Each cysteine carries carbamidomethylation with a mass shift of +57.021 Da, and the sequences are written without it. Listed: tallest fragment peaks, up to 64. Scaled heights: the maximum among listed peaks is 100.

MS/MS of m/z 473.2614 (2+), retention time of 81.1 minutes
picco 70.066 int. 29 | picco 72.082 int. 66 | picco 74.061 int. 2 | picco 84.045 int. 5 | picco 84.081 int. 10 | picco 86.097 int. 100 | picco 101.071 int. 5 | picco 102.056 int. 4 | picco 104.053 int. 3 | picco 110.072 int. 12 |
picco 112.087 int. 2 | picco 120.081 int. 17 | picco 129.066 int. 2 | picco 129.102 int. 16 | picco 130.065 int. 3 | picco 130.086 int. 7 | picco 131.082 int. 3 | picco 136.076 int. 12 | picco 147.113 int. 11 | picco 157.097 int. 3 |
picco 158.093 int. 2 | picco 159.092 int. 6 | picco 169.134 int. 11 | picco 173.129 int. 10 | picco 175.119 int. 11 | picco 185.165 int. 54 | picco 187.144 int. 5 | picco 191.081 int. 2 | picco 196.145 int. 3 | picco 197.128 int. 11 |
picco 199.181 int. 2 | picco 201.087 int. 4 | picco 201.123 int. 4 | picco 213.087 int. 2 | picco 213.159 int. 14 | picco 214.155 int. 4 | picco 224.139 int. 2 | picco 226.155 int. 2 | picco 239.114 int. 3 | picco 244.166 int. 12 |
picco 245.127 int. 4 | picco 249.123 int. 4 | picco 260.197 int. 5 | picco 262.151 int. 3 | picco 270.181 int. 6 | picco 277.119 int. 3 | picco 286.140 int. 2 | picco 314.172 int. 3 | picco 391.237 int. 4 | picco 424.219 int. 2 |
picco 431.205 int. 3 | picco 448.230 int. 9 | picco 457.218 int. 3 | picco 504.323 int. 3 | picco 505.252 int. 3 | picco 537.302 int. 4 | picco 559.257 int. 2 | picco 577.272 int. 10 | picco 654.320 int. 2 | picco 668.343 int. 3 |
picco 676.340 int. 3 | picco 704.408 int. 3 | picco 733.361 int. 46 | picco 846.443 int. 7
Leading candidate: VLGVEWSR (confidence 0.99)
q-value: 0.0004 | Precursor neutral mass: 944.508 Da | Order not shown by the fragments: none
Explained peaks: immonium L/I at 86.097, immonium V at 72.082, a2 at 185.165, y6 at 733.361, GV-28 internal at 129.102, b2 at 213.159, y1 at 175.119, y4 at 577.272, y3 at 448.230, y7 at 846.443, b3 at 270.181, immonium W at 159.092, immonium E-18 at 84.045, immonium E at 102.056, y2-17 at 245.127, GV internal at 157.097, y5 at 676.340, y2 at 262.151, y3-17 at 431.205, y1-17 at 158.093, GVE internal at 286.140, y4-18 at 559.257, immonium R-17 at 112.087

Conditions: Organism: Glycine max. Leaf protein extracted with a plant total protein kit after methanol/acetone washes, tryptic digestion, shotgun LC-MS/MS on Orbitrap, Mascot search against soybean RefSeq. Sample conditions: material: leaf; setting: growth chamber, vermiculite; time: 28 days after planting. Digestion protease: trypsin. MS instrument: Q Exactive HF.